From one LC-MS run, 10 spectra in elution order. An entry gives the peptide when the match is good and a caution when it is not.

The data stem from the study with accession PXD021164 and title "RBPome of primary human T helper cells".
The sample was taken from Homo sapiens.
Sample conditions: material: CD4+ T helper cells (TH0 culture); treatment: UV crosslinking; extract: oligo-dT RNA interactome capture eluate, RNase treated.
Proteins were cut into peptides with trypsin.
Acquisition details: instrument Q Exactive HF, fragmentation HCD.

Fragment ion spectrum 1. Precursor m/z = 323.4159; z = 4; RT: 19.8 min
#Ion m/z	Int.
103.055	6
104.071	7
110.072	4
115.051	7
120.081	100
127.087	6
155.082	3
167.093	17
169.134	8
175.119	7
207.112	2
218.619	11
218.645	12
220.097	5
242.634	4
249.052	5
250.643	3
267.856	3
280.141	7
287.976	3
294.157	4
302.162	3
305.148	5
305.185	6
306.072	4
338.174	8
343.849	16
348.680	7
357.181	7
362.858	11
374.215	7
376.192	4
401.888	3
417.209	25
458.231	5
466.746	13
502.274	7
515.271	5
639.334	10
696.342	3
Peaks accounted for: 120.08 (imm F); 417.21 (y6^2+); 343.85 (y8^3+); 466.75 (y7^2+); 362.86 (y9^3+); 348.68 (y5^2+); 115.05 (int. GG); 374.22 (y3); 502.27 (y4); 175.12 (y1); 127.09 (int. GP-CO); 515.27 (y8^2+); 110.07 (imm H); 155.08 (int. GP)
Proposed peptide: FGGPVHH[Carbamidomethyl]QAQR
Est. probability: 0.50
Other contenders: FGGPVH[Carbamidomethyl]HQAQR (prob. 0.20); anything else (prob. 0.30)
The doubt is over which residue is modified.

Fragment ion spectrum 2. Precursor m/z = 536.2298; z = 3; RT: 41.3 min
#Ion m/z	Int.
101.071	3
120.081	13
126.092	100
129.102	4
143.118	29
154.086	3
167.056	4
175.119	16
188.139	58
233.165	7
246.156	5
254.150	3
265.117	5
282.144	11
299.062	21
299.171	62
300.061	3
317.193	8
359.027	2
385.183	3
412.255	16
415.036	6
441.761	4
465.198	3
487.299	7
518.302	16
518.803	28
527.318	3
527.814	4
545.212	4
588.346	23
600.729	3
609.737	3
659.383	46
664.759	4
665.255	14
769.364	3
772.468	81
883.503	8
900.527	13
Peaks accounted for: 175.12 (y1); 665.26 (y10-NH3^2+); 120.08 (imm F); 233.17 (a2); 664.76 (y10-H2O^2+); 545.21 (y8^2+); 385.18 (y6^2+); 101.07 (imm Q); 609.74 (y9^2+); 769.36 (y6); 465.20 (y7^2+); 600.73 (y9-H2O^2+)
Proposed peptide: LFQEC[Carbamidomethyl]C[Carbamidomethyl]PH[Carbamidomethyl]STDR
Est. probability: 0.30
Other contenders: LFQEC[Carbamidomethyl]C[Carbamidomethyl]PHSTD[Carbamidomethyl]R (prob. 0.05); anything else (prob. 0.65)
The doubt is over which residue is modified.

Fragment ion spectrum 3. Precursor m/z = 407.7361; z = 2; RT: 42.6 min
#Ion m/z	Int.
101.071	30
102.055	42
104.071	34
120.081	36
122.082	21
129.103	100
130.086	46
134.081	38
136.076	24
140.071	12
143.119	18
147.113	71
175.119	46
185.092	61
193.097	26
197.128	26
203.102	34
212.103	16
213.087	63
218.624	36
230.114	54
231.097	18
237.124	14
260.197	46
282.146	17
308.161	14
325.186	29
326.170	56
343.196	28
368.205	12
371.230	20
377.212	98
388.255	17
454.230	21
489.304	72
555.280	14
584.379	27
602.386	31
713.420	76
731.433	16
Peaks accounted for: 129.10 (y1-H2O); 713.42 (y6-H2O); 489.30 (y4); 147.11 (y1); 213.09 (b2); 185.09 (a2); 326.17 (b3); 230.11 (int. TQ); 260.20 (y2); 130.09 (y1-NH3); 102.06 (imm E); 602.39 (y5); 101.07 (imm Q); 325.19 (int. LTQ-H2O); 343.20 (int. LTQ); 584.38 (y5-H2O); 371.23 (y3-NH3); 388.26 (y3); 731.43 (y6); 212.10 (int. TQ-H2O); 308.16 (b3-H2O); 555.28 (b5)
Proposed peptide: T[Dehydrated]ELTQIK
Est. probability: 0.55
Other contenders: TE[Dehydrated]LTQIK (prob. 0.35)
The doubt is over which residue is modified.
Protein's organism: Homo sapiens

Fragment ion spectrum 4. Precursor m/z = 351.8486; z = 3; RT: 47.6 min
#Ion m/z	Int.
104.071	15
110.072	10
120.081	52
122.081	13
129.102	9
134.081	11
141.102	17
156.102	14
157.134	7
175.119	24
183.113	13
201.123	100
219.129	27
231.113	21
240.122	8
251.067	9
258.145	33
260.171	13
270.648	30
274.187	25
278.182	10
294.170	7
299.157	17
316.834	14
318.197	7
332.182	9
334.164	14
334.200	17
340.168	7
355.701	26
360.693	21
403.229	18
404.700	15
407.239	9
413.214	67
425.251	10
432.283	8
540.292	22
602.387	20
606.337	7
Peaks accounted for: 201.12 (a2); 413.21 (y6^2+); 355.70 (y5^2+); 274.19 (y2); 175.12 (y1); 403.23 (y3); 299.16 (y4^2+); 404.70 (y6-NH3^2+); 110.07 (imm H)
Proposed peptide: DIDIH[Carbamidomethyl]EVR
Est. probability: 0.30
Other contenders: DID[Carbamidomethyl]IHEVR (prob. 0.25); anything else (prob. 0.45)
The doubt is over which residue is modified.

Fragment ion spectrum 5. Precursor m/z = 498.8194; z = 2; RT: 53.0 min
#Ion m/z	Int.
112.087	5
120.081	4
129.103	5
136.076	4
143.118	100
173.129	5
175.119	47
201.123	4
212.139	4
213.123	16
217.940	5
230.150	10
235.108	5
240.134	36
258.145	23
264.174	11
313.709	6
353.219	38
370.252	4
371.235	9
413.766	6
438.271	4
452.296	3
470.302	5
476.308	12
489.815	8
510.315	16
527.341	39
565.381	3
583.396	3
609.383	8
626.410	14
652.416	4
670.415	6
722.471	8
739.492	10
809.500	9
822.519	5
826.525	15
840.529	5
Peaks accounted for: 143.12 (a1); 175.12 (y1); 527.34 (y4); 353.22 (b3-H2O); 240.13 (b2-H2O); 258.15 (b2); 510.32 (y4-NH3); 826.53 (y7); 626.41 (y5); 264.17 (y4^2+); 739.49 (y6); 230.15 (a2); 809.50 (y7-NH3); 609.38 (y5-NH3); 722.47 (y6-NH3); 489.82 (precursor-H2O^2+); 413.77 (y7^2+); 313.71 (y5^2+); 112.09 (imm R-NH3); 822.52 (b7); 173.13 (int. SI-CO); 470.30 (b4); 370.25 (y6^2+); 201.12 (int. SI); 452.30 (int. VPVR)
Proposed peptide: [Carbamidomethyl]-LSIVPVRR
Est. probability: 0.90
Other contenders: none close
PTMs: carbamidomethylation on the N-terminus; Intensity explained: 83%; Protein's organism: Homo sapiens

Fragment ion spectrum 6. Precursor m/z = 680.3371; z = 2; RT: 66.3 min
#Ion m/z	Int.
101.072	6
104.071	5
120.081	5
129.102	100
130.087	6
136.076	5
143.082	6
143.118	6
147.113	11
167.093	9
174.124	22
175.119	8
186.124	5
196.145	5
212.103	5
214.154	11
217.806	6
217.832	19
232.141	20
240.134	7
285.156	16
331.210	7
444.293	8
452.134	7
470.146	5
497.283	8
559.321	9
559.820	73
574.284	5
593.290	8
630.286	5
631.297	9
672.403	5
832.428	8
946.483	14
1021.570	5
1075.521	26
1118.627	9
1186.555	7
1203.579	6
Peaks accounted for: 129.10 (a1); 1075.52 (y9); 232.14 (y2); 285.16 (b2); 946.48 (y8); 559.32 (y5); 444.29 (y4); 832.43 (y7); 175.12 (y1); 593.29 (y10-H2O^2+); 1186.56 (y10-NH3); 331.21 (y3); 1203.58 (y10); 101.07 (imm Q); 672.40 (y6)
Proposed peptide: [Carbamidomethyl]-VQENC[Carbamidomethyl]IDLVGR
Est. probability: 0.90
Other contenders: none close
PTMs: carbamidomethylation on the N-terminus and carbamidomethylation on C5; Intensity explained: 49%; Protein's organism: Homo sapiens

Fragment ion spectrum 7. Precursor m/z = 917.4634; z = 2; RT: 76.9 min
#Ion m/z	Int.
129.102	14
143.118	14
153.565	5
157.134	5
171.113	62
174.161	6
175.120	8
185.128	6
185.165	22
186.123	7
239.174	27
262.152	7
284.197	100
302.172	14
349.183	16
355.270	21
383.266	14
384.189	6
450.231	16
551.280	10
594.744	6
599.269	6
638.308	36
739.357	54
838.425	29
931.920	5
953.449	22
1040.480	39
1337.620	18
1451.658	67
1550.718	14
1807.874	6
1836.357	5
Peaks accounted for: 284.20 (b3); 1451.66 (y14); 171.11 (b2); 739.36 (y7); 1040.48 (y10); 638.31 (y6); 838.43 (y8); 953.45 (y9); 355.27 (a4); 1337.62 (y13); 349.18 (y3); 450.23 (y4); 1550.72 (y15); 383.27 (b4); 143.12 (a2); 551.28 (y5); 175.12 (y1); 262.15 (y2); 185.13 (int. AL); 157.13 (int. AL-CO)
Proposed peptide: VALVND[Dehydrated]SLSDVTSTTSSR
Est. probability: 0.70
Other contenders: VALVNDS[Dehydrated]LSDVTSTTSSR (prob. 0.15)
The doubt is over which residue is modified.
Protein's organism: Homo sapiens

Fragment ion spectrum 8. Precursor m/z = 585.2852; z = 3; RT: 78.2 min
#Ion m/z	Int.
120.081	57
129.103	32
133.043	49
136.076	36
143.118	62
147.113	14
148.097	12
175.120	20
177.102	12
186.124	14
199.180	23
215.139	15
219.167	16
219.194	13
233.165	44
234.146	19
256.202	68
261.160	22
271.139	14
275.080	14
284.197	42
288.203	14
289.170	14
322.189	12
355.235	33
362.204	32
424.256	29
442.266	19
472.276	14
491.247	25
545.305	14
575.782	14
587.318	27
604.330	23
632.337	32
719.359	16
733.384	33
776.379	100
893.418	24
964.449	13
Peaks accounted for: 776.38 (y8); 256.20 (a2); 143.12 (a1); 133.04 (imm C(cam)); 284.20 (b2); 136.08 (imm Y); 355.24 (b3); 362.20 (y4); 129.10 (y1-H2O); 424.26 (b4-H2O); 587.32 (b5-H2O); 491.25 (y5); 604.33 (y6); 234.15 (y2); 442.27 (b4); 719.36 (y7); 271.14 (int. NVG); 147.11 (y1); 275.08 (int. C[Carbamidomethyl]N)
Proposed peptide: [Carbamidomethyl]-LIASYC[Carbamidomethyl]NVGDIEGASK
Est. probability: 0.70
Other contenders: anything else (prob. 0.30)

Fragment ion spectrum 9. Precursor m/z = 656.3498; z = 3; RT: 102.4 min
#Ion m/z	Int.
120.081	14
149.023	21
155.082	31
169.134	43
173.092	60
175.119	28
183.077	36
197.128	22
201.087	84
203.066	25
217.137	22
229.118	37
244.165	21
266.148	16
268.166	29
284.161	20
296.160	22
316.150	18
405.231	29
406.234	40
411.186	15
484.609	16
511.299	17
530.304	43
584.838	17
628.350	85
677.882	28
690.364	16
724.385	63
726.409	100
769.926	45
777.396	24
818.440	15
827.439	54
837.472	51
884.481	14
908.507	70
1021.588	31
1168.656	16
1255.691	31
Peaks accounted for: 726.41 (y12^2+); 628.35 (y10^2+); 201.09 (b2); 908.51 (y7); 724.39 (y5); 173.09 (a2); 827.44 (y14^2+); 837.47 (y6); 769.93 (y13^2+); 169.13 (int. PV-CO); 530.30 (y4); 229.12 (int. ID); 183.08 (b2-H2O); 1255.69 (y10); 1021.59 (y8); 677.88 (y11^2+); 175.12 (y1); 203.07 (int. DS); 197.13 (int. PV); 296.16 (b3-H2O); 284.16 (int. SPV); 316.15 (int. IDS); 511.30 (y8^2+); 584.84 (y9^2+); 1168.66 (y9); 266.15 (int. SPV-H2O); 818.44 (y14-H2O^2+); 411.19 (b4-H2O); 120.08 (imm F)
Proposed peptide: EAIDSPVSFLALH[Carbamidomethyl]NQIR
Est. probability: 0.90
Other contenders: none close
PTMs: carbamidomethylation on H13; Intensity explained: 81%; Protein's organism: Homo sapiens

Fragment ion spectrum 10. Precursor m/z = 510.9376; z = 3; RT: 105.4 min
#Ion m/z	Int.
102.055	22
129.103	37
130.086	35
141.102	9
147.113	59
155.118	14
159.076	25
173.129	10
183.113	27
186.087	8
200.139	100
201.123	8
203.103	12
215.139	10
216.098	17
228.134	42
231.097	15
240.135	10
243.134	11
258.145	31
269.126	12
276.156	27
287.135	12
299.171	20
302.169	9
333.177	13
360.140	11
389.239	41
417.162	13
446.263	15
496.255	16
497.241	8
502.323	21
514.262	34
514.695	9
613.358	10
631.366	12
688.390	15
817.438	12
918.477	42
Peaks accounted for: 200.14 (a2); 147.11 (y1); 228.13 (b2); 918.48 (y7); 389.24 (y3); 129.10 (y1-H2O); 130.09 (y1-NH3); 514.26 (b5); 258.15 (y2-H2O); 183.11 (int. TV-H2O); 276.16 (y2); 102.06 (imm E); 502.32 (y4); 299.17 (b3); 216.10 (int. NT); 496.26 (b5-H2O); 417.16 (int. TE[Carbamidomethyl]E); 287.14 (int. ANT); 631.37 (y5); 269.13 (int. ANT-H2O); 243.13 (int. EI); 215.14 (int. EI-CO); 613.36 (y5-H2O); 173.13 (int. TV-CO); 302.17 (int. TVT); 186.09 (int. AN); 201.12 (int. TV)
Proposed peptide: NLANTVTE[Carbamidomethyl]EILEK
Est. probability: 0.65
Other contenders: NLANTVTEE[Carbamidomethyl]ILEK (prob. 0.10); anything else (prob. 0.25)
The doubt is over which residue is modified.